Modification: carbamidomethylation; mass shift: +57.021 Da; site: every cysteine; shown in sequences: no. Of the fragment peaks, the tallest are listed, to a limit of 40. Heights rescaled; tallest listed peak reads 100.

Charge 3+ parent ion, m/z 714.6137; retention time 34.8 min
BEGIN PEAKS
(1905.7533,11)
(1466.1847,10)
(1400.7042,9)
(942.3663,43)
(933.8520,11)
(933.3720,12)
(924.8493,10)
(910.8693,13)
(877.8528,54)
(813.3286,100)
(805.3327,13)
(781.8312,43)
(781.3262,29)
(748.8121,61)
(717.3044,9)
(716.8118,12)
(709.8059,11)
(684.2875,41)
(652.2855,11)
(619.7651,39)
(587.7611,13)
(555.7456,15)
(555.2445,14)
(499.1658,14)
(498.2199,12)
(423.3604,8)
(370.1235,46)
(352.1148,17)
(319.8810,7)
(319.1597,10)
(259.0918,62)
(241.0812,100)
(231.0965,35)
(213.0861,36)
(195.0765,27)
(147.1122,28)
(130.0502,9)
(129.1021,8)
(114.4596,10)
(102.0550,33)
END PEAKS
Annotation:
- y1 +K, 147.1122
- y8 2+, 498.2199
- y9 2+ +N, 555.2445
- y10 2+ +E, 619.7651
- y11 2+ +E, 684.2875
- y12 2+ +E, 748.8121
- y13 2+ +E, 813.3286
- y14 2+ +E, 877.8528
- y15 2+ +E, 942.3663
- b2 +EE, 259.0918
- b15 2+, 933.8520
- y1-H2O, 129.1021
- y11-CH4SO 2+, 652.2855
- y12-CH4SO 2+, 716.8118
- y13-CH4SO 2+, 781.3262
- y15-H2O 2+, 933.3720
- b2-H2O, 241.0812
- b3-H2O, 370.1235
- b4-H2O, 499.1658
- a1, 102.0550
- a2, 231.0965
- y9 2+ 13C, 555.7456
- y13-CH4SO 2+ 13C, 781.8312
Candidate sequences:
1) EEEEEEEENRM[Oxidation]SEEAEK (prob. 0.99)
Chemical formula: C82H128N22O43S | Precursor mass error: -1.6 ppm | Protein match: Protein FAM177A1 (FAM177A1, Q8N128) | Location: 145-161 | Observed mass: 2140.819 Da | Order taken from the database: R10-A15

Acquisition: The biological material was derived from Homo sapiens. Sample conditions: material: colorectal tissue, microdissected cells (FFPE); clinical group: normal mucosa. Digestion enzyme: trypsin. For these spectra the fragmentation method was HCD.